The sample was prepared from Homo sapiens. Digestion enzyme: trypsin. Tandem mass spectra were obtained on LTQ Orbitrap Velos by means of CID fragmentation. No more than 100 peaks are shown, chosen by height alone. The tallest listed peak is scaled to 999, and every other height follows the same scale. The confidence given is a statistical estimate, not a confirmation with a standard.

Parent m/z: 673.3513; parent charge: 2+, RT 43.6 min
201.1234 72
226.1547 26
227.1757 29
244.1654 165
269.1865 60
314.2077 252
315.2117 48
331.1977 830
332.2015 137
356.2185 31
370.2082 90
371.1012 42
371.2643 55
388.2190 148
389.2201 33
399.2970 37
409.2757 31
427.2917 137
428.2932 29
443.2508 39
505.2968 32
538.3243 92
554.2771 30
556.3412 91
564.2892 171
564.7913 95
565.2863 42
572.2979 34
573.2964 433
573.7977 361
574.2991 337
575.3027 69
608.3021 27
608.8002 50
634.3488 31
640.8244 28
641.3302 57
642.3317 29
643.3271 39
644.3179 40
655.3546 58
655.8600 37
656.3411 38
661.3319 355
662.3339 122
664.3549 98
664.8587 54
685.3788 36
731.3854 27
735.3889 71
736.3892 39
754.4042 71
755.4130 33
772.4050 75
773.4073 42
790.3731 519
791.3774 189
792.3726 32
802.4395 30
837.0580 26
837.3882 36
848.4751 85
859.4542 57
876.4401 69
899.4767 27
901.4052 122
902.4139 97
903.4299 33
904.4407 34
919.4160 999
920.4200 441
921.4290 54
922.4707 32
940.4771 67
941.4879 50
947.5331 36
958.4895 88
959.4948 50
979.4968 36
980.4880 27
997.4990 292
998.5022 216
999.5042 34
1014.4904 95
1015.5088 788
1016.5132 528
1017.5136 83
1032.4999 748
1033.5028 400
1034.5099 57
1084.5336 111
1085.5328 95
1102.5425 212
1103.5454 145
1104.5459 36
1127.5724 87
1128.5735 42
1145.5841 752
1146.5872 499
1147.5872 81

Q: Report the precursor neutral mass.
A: 1344.688 Da, which is the difference m/z − 1.00728 multiplied by 2.

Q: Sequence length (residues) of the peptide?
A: 12 amino acid residues.

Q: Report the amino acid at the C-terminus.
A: Lysine, K.

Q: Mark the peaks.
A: 244.17 y2, 331.20 y3, 388.22 y4, 661.33 y6, 790.37 y7, 919.42 y8, 1032.50 y9, 1145.58 y10, 573.30 y10 2+, 201.12 b2, 314.21 b3, 427.29 b4, 685.38 b6, 772.41 b7, 958.49 b8, 1015.51 b9, 1102.54 b10, 226.15 y2-H2O, 370.21 y4-H2O, 901.41 y8-H2O, 1014.49 y9-H2O, 1127.57 y10-H2O, 564.29 y10-H2O 2+, 538.32 b5-H2O, 754.40 b7-H2O, 940.48 b8-H2O, 997.50 b9-H2O, 1084.53 b10-H2O, 399.30 a4, 664.35 prec-H2O 2+, 227.18 int. II, 356.22 int. IIE, 315.21 b3 isotope, 332.20 y3 isotope, 389.22 y4 isotope, 428.29 b4 isotope, 564.79 y10-H2O 2+ isotope, 573.80 y10 2+ isotope, 574.30 y10 2+ 2nd isotope, 662.33 y6 isotope, 664.86 prec-H2O 2+ isotope, 755.41 b7-H2O isotope, 773.41 b7 isotope, 791.38 y7 isotope, 902.41 y8-H2O isotope, 920.42 y8 isotope, 921.43 y8 2nd isotope, 941.49 b8-H2O isotope, 959.49 b8 isotope, 998.50 b9-H2O isotope, 999.50 b9-H2O 2nd isotope, 1016.51 b9 isotope, 1017.51 b9 2nd isotope, 1033.50 y9 isotope, 1034.51 y9 2nd isotope, 1085.53 b10-H2O isotope, 1103.55 b10 isotope, 1104.55 b10 2nd isotope, 1128.57 y10-H2O isotope, 1146.59 y10 isotope, 1147.59 y10 2nd isotope

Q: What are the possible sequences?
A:
* TVIIEQ(deam)SWGSPK, probability 99%

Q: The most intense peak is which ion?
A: The ion y8 gives the peak at m/z 919.4160; it corresponds to the last 8 residues (EQSWGSPK), charge 1+.

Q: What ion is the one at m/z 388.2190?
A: m/z 388.2190 = y4; the last 4 residues (GSPK), charge 1+.

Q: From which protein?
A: 60 kDa heat shock protein, mitochondrial (HSPD1, P10809), residues 61 to 72.